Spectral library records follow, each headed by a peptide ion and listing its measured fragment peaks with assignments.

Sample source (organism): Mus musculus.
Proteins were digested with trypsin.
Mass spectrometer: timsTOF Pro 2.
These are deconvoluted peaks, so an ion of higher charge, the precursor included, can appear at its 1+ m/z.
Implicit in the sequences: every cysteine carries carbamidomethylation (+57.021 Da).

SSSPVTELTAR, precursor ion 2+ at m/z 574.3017
244.086,2 458.225,8 [b5] 460.286,5 [y4] 468.287,2
499.576,2 517.116,2 565.296,4 [precursor-H2O++] 567.957,2
589.326,7 [y5] 618.301,4 619.290,2 635.323,4
690.374,29 [y6] 789.446,12 [y7] 808.363,3 868.481,3 [y8-H2O]
886.497,100 [y8] 889.494,2 935.462,2 955.520,33 [y9-H2O]
973.530,45 [y9] 1111.569,4 1134.392,5 1134.549,4
1142.537,2 1147.590,20 [precursor] 1148.527,4 1152.409,24
1162.543,8 1244.628,2 1262.646,3 1290.630,5
1359.662,3 1361.714,4 1402.641,2 1418.734,6
1457.763,7 1489.662,4 1495.699,2 1542.772,2
How sure: high